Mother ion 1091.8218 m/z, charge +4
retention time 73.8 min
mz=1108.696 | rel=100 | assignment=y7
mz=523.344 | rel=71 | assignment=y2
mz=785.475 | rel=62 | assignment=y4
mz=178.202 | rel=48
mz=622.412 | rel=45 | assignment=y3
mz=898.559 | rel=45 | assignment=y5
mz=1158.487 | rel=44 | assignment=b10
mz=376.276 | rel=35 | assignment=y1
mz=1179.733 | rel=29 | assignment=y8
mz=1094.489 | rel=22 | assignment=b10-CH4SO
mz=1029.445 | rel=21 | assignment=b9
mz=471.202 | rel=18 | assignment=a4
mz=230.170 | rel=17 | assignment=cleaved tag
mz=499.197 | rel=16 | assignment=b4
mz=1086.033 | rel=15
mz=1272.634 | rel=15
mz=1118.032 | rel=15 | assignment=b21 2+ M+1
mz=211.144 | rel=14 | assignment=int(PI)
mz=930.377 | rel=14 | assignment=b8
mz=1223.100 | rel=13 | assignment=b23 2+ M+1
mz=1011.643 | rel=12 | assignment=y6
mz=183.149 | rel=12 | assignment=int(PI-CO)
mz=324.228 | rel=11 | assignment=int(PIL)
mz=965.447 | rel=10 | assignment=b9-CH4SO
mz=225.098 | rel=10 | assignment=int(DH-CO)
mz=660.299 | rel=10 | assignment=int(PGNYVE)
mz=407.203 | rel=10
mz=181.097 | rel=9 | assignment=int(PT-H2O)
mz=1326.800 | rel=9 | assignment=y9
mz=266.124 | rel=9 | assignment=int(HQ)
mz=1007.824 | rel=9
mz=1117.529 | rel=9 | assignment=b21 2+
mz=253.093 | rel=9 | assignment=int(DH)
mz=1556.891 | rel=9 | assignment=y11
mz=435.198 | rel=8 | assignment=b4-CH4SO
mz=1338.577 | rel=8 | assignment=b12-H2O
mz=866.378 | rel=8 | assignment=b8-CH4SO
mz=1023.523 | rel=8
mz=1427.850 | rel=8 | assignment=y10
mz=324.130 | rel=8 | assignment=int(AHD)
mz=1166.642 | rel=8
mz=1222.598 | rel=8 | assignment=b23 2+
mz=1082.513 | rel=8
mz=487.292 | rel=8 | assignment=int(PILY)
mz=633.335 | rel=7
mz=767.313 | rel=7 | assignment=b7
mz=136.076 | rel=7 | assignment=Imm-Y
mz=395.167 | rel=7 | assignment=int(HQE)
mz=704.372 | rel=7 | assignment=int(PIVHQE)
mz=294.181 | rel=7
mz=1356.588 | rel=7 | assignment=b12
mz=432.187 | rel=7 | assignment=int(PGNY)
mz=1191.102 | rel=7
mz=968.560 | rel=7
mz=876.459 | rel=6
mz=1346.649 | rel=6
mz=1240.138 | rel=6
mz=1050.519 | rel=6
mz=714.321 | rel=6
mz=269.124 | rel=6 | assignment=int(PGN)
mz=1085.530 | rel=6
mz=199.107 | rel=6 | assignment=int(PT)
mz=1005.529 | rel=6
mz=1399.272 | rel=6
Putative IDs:
- VM[Oxidation]DHPGNYVEPTIVTGLAHDAPIVHQETFAPILYVFK[TMT6plex] [probable, 95%]
Mods: oxidation on M2 and a TMT 6/10/11-plex tag on K37 | Molecular formula: C200[13C]4H308N47[15N]O56S | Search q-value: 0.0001 | Species: Mus musculus | Measured neutral mass: 4363.258 Da

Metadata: This sample is of Mus musculus origin. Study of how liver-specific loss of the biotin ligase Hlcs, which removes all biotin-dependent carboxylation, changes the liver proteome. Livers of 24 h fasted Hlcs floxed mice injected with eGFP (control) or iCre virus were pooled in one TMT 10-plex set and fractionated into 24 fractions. Sample conditions: run type: fraction series; material: liver; genotype: Hlcs floxed; time: 24 h fasted; tmt mix: eGFP-injected control and iCre-injected Hlcs liver knockout; fraction: 9. The digestion used trypsin. Mass spectrometer: Orbitrap Fusion Lumos. Fragmentation method: HCD.